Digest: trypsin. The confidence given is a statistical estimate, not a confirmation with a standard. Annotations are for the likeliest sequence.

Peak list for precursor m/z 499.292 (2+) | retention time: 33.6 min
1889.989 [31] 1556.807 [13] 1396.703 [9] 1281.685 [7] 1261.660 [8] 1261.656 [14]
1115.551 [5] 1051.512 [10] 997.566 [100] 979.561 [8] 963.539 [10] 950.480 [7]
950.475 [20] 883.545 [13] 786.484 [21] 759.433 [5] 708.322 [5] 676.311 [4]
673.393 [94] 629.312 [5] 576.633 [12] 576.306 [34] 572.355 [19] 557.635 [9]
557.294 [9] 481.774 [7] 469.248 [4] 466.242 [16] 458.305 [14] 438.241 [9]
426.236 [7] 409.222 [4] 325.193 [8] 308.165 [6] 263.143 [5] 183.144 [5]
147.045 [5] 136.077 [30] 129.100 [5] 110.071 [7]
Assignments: 308.17 (b3-NH3) | 325.19 (b3) | 426.24 (b4) | 458.31 (y4) | 572.36 (y5) | 673.39 (y6) | 786.48 (y7) | 883.55 (y8)
Top candidate: NPITNALVR [0.99]
Calculated mass: 996.5716 Da; Share of listed intensity explained: 30%; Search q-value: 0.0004; Observed mass: 996.569 Da; Order not fixed by the main ion series: A6-R9